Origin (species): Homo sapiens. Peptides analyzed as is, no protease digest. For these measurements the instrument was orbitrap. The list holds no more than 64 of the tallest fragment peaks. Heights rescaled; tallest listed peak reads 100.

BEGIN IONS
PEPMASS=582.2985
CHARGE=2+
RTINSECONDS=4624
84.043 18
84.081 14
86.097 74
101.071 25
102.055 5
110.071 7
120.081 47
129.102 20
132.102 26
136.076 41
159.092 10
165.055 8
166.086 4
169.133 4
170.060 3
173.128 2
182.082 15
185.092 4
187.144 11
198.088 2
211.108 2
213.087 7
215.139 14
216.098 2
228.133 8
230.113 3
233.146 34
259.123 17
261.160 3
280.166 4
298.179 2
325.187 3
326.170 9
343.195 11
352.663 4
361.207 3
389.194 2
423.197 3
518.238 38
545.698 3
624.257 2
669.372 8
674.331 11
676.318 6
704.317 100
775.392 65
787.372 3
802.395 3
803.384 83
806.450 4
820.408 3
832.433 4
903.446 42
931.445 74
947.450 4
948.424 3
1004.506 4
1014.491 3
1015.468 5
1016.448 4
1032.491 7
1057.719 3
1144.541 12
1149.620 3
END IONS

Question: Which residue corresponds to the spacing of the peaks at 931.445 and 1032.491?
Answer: Subtraction gives 101.046, which matches the residue mass of threonine (T) (101.048).

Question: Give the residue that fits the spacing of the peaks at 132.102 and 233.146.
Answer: The distance between the peaks is 101.044, which fits the residue mass of threonine (T), 101.048.

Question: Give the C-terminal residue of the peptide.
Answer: L/I = leucine or isoleucine.

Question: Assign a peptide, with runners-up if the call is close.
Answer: RTMEWVQTI
Estimated confidence: very high
Other contenders: nothing close

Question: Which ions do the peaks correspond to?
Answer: 84.043 = E-18 immonium, 86.097 = L/I immonium, 101.071 = Q immonium, 102.055 = E immonium, 132.102 = y1, 159.092 = W immonium, 215.139 = y2-18, 228.133 = int. VQ, 230.113 = int. QT, 233.146 = y2, 343.195 = y3-18, 352.663 = b5^2, 361.207 = y3, 389.194 = b3, 518.238 = b4, 676.318 = a5, 704.317 = b5, 775.392 = y6, 803.384 = b6, 903.446 = a7, 931.445 = b7, 1015.468 = b8-17, 1032.491 = b8

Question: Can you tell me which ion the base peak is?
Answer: Ion b5 is the peak at m/z 704.317: the first 5 residues (RTMEW), charge 1+.

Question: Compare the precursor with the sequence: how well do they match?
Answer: Calculated m/z 582.2975 implies an error of +1.7 ppm.

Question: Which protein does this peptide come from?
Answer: Serine/threonine-protein kinase MRCK beta (CDC42BPB, Q9Y5S2), residues 1490 to 1498.